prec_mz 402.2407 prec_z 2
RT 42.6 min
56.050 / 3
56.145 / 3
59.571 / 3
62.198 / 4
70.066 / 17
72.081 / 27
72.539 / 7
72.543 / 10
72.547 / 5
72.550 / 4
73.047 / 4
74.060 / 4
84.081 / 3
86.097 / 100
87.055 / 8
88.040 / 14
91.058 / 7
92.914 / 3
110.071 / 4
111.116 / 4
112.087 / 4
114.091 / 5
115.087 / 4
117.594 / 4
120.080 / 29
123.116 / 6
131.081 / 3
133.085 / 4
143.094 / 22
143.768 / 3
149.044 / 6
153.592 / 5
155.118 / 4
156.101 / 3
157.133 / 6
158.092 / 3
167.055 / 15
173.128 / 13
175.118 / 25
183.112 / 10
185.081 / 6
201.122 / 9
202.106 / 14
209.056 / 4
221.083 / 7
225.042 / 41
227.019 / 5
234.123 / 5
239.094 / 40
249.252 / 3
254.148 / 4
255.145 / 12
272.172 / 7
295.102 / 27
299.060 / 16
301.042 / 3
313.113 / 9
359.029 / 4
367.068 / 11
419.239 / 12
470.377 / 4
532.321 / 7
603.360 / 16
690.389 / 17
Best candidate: LSALFPR (confidence 99%)
Modified residues: none
Matched intensity: 40%
Cleavages seen: 5 of 6
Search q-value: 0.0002
From protein: UDP-N-acetylmuramate--L-alanine ligase (murC, A0A0K2G878)
Location: 257-263
Neutral mass: 802.467 Da
What each peak is:
175.118 → y1
272.172 → y2
419.239 → y3
603.360 → y5
690.389 → y6
201.122 → b2
158.092 → y1-NH3
255.145 → y2-NH3
183.112 → b2-H2O
254.148 → b3-H2O
173.128 → a2
70.066 → imm(P)
86.097 → imm(L/I)
112.087 → imm(R-NH3)
120.080 → imm(F)

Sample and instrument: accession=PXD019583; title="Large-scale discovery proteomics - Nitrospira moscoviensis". Taxonomy: Nitrospira moscoviensis. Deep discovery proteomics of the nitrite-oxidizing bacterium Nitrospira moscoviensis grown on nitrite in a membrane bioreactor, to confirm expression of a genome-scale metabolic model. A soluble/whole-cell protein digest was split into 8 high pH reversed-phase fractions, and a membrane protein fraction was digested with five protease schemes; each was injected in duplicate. Conditions of this sample: run type: fraction series; strain: M-1; genome: NZ_CP011801.1; material: cells; medium: NOB mineral salts medium with nitrite; setting: membrane bioreactor, steady state; extract: soluble protein fraction, high pH reversed-phase fractionated; fraction: high pH fraction 7. The digesting enzyme was trypsin. Note that the instrument was Q Exactive.